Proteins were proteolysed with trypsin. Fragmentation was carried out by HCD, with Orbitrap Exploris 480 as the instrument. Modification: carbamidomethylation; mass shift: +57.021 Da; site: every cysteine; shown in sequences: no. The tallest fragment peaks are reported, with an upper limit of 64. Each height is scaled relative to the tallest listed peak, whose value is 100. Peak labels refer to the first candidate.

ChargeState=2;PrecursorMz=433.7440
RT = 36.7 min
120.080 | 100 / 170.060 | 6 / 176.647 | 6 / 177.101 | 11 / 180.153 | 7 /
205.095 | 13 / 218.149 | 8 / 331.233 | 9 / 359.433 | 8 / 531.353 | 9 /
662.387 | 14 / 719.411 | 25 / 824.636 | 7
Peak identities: 120.080 Imm-F, 177.101 a2, 205.095 b2, 218.149 y2, 331.233 y3, 531.353 y5, 662.387 y6, 719.411 y7
Best candidate: FGMSLLAK
Estimated probability: 99%
Modified residues: none
Calculated monoisotopic mass: 865.4732 Da
Intensity explained: 85%
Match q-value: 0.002
Residues whose order the peaks leave open: S4-L5, A7-K8